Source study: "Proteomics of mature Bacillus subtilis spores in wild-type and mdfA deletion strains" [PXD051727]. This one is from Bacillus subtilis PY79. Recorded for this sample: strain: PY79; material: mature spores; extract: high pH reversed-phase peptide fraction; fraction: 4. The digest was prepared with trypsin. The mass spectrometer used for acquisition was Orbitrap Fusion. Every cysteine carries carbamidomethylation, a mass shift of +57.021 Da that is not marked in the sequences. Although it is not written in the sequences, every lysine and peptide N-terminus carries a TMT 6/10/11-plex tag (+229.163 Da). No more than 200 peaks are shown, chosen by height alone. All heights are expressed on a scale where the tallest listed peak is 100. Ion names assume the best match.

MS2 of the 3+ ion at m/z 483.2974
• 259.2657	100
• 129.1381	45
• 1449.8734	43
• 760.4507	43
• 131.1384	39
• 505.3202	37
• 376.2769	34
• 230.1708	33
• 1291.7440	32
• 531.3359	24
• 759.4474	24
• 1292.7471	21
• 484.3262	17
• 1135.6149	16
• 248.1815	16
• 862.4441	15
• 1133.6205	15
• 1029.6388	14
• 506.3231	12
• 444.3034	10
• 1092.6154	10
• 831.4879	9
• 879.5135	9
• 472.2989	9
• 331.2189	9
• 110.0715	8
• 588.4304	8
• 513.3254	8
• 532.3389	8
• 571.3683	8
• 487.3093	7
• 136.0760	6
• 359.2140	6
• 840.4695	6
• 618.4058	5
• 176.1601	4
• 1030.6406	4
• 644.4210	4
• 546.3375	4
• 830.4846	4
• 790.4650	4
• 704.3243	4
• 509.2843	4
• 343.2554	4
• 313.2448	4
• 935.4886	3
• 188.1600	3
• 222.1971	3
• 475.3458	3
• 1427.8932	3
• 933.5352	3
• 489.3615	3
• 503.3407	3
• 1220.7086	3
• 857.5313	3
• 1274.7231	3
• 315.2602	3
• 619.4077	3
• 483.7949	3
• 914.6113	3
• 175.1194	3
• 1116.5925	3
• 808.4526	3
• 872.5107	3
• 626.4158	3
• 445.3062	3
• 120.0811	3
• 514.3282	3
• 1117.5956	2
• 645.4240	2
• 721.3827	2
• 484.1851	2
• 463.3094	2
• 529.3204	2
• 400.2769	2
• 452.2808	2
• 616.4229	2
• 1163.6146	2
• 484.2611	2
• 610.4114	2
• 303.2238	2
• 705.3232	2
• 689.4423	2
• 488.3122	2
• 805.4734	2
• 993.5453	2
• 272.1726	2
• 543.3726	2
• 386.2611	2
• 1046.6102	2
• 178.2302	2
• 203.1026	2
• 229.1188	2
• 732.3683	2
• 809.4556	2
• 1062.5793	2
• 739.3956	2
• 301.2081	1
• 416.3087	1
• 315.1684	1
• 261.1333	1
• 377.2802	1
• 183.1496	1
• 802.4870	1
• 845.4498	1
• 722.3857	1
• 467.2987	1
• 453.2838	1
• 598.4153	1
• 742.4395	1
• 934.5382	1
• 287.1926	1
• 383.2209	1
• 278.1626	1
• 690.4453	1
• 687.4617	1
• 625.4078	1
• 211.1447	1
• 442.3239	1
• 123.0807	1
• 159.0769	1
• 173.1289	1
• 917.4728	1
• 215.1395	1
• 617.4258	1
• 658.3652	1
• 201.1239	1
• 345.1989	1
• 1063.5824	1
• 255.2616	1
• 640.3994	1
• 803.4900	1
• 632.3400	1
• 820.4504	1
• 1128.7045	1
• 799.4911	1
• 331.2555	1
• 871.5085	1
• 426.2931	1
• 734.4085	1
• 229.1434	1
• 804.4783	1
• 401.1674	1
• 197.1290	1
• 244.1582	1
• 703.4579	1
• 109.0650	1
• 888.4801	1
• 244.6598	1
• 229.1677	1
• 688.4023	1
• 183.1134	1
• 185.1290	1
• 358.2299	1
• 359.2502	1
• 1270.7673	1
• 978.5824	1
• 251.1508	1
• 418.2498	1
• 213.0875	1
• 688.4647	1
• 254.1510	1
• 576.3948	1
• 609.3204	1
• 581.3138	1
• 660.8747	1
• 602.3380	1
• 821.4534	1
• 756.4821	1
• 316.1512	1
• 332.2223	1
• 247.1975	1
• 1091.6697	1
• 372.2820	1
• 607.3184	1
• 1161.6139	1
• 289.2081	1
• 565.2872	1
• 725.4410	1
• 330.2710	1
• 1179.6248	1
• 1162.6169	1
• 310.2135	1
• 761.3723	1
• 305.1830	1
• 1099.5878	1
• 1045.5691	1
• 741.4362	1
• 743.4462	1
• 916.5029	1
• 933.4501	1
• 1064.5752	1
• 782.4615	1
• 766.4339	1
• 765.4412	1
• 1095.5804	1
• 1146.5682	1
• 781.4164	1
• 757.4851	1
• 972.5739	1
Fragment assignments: 129.14 [tag reporter], 131.14 [tag reporter], 230.17 [cleaved tag], 244.16 [y2-H2O(2+)], 303.22 [a1], 316.15 [int SID], 331.22 [b1], 332.22 [b1+i], 359.25 [y1-NH3], 376.28 [y1], 377.28 [y1+i], 416.31 [a2], 426.29 [b2-H2O], 444.30 [b2], 445.31 [b2+i], 487.31 [y2-H2O], 488.31 [y2-H2O+i], 503.34 [a3], 505.32 [y2], 506.32 [y2+i], 513.33 [b3-H2O], 514.33 [b3-H2O+i], 531.34 [b3], 532.34 [b3+i], 616.42 [a4], 617.43 [a4+i], 618.41 [y3], 619.41 [y3+i], 626.42 [b4-H2O], 644.42 [b4], 645.42 [b4+i], 689.44 [y4], 690.45 [y4+i], 741.44 [b5-H2O], 759.45 [b5], 802.49 [a6], 803.49 [a6+i], 830.48 [b6]
Proposed peptide: TLSIDAIEK
Reliability: high
Mods: only the fixed ones
Share of listed intensity explained: 35%
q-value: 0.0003
Protein's organism: Bacillus subtilis